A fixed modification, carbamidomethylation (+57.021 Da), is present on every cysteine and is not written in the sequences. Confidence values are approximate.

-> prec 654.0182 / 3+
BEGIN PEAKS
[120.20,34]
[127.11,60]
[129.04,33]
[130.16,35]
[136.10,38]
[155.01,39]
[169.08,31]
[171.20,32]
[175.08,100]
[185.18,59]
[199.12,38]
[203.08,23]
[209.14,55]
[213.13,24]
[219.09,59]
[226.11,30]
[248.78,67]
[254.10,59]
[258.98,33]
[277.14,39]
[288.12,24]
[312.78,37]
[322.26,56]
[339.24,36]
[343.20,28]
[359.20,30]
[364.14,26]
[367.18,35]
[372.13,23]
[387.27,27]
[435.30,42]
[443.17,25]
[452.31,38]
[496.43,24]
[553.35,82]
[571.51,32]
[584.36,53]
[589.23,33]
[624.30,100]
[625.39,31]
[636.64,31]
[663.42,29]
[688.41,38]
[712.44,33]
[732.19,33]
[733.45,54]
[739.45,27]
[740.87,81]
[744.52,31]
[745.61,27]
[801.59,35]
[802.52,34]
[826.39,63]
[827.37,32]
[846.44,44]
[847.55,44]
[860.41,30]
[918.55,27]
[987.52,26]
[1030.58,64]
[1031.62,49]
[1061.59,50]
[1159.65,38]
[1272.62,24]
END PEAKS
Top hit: GPVLIHALEGFSDAGHAIR (confidence 0.99)
Theoretical neutral mass: 1959.0326 Da
Mass error: +0.1 ppm
Stretches of unproven order: G1-P2, H6-A7
Annotated peaks: y6 624.30 | y1 175.08 | y5 553.35 | y14^2 740.87 | y4^2 248.78 | y10 1030.58 | y8 826.39 | a2 127.11 | b3 254.10 | y10 13C 1031.62 | y5^2 277.14 | b2 155.01 | y11 1159.65 | b7 688.41 | y6^2 312.78 | b16^2 or b8 801.59 | b4 367.18 | immonium F 120.20 | y8 13C 827.37 | y6 13C 625.39 | y12^2 636.64 | y3 359.20 | a3 226.11 | y13-H2O^2 663.42 | y11^3 387.27 | y7 739.45 | b10 987.52 | y2 288.12 | y12 1272.62 | y4 496.43

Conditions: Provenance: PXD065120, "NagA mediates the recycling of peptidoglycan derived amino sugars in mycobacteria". The biological material was derived from Mycolicibacterium smegmatis. Sample details: material: whole cells; medium: Middlebrook 7H9; time: mid-exponential phase (OD600 0.8); genotype: nagA deletion mutant. Proteins were subjected to digestion with trypsin. Data acquired on Orbitrap Fusion. The fragment scans are low resolution (about ±0.5 m/z).